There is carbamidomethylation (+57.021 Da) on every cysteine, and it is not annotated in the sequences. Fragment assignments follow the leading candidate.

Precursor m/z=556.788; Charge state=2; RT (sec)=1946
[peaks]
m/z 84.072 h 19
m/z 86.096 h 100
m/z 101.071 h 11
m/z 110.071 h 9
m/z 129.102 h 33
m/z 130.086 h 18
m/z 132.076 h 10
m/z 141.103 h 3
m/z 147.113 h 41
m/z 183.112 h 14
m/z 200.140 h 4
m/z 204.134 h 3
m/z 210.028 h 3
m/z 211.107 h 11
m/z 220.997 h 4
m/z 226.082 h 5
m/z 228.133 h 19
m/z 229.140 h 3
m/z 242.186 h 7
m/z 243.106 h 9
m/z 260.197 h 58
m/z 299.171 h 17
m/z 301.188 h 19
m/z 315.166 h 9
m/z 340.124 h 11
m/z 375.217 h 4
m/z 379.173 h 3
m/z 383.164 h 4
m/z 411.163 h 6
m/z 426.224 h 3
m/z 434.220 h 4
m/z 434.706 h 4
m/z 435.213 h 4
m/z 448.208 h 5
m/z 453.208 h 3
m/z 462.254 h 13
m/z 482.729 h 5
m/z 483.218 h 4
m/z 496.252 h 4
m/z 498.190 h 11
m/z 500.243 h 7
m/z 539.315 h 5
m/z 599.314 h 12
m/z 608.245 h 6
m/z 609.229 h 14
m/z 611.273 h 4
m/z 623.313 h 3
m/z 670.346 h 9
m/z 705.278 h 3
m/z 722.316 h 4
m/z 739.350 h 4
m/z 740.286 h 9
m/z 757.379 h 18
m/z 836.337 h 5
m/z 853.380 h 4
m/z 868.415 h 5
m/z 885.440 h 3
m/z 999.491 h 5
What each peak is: 86.096 (L/I immonium); 260.197 (y2); 147.113 (y1); 129.102 (y1-H2O); 228.133 (b2); 130.086 (y1-NH3); 757.379 (y7); 462.254 (y4); 599.314 (y5); 101.071 (Q immonium); 211.107 (b2-NH3); 340.124 (internal HSD); 110.071 (H immonium); 670.346 (y6); 243.106 (internal NQ); 500.243 (y9++); 242.186 (y2-H2O); 411.163 (internal AHSD); 999.491 (y9); 868.415 (y8-NH3); 836.337 (b8-NH3); 383.164 (internal SAHS); 375.217 (y3); 853.380 (b8); 200.140 (a2); 496.252 (b5-H2O); 434.706 (y8-NH3++); 434.220 (y8-H2O++); 453.208 (internal HSDI); 885.440 (y8)
Peptide: INQSAHSDIK (prob. 0.99)
PTMs: none | Molecular formula: C46H77N15O17 | Backbone bonds with an ion: 9 of 9 | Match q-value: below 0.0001 | Source protein: Homoserine dehydrogenase (hom, A0A0H2ZNU7) | Residues: 28-37 | Taxon: Streptococcus pneumoniae | Order not shown by the fragments: none

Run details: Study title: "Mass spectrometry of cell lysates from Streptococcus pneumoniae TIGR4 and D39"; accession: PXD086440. Species in the dataset: Streptococcus pneumoniae TIGR4 and Streptococcus pneumoniae D39. The peptides result from digestion with trypsin. The mass spectrometer was Q Exactive HF.